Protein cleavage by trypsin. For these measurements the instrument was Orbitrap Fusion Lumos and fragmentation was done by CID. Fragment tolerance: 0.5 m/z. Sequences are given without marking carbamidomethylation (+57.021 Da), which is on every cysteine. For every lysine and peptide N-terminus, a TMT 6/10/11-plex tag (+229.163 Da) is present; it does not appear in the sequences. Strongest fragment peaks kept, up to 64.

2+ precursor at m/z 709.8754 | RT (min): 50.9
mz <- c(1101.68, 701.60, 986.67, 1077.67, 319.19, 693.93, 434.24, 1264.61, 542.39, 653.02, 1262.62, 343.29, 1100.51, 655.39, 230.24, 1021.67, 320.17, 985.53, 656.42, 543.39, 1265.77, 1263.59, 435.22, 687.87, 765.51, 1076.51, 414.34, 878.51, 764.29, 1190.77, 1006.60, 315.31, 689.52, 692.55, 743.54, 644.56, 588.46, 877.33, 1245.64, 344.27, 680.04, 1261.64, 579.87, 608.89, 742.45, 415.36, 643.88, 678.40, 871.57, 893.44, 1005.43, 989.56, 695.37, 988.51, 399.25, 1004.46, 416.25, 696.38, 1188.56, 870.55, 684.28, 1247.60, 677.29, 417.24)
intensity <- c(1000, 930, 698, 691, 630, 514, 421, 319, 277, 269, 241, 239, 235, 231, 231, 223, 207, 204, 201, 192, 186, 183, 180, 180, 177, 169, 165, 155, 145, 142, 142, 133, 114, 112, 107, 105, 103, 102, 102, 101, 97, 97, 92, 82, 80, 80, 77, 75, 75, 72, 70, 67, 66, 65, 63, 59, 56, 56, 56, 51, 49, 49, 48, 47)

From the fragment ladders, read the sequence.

The neutral mass of the precursor (m/z 709.8754, 2+) is 1417.736 Da.

y ladder (C-terminus first), start = water + proton (19.018):
y ion 319.19: +300.17 = possibly H + Y, or N + W (order not shown)
y ion 434.24: +115.05 = D
y ion 677.29: +243.05 = possibly D + Q, or E + N, or G + W, or R + S (order not shown)
y ion 764.29: +87.00 = S
y ion 877.33: +113.04 = L/I
y ion 1005.43: +128.10 = Q
y ion 1076.51: +71.08 = A
How far from the last y ion to MH+? 342.23 = L/I with the terminal +229.16

From the N-terminus, the b series, with one proton (1.007) as its origin:
b1 343.29: +342.28 = L/I with the terminal +229.16
b2 414.34: +71.05 = A
b3 542.39: +128.05 = Q
b4 655.39: +113.00 = L/I
b5 742.45: +87.06 = S
b6 870.55: +128.10 = Q
b7 985.53: +114.98 = D
b8 1100.51: +114.98 = D
How far from the last b ion to MH+ minus water? 300.22 = possibly H + Y, or N + W (order not shown)

Putting the steps together: LAQLSQDD<gap 300.17>. This is not a full sequence. Mass does not tell L from I, so L stands for either.

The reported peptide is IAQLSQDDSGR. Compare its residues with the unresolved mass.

300.17 Da is SGR, whose residues add up to 300.155.
The peptide's calculated mass is 1417.736 Da.

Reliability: firm, 99%
Interpreted peaks:
- 315.31: a1
- 319.19: y3
- 343.29: b1
- 414.34: b2
- 434.24: y4
- 542.39: b3
- 655.39: b4
- 677.29: y6
- 742.45: b5
- 764.29: y7
- 870.55: b6
- 877.33: y8
- 985.53: b7
- 988.51: y9-NH3
- 1005.43: y9
- 1076.51: y10
- 1100.51: b8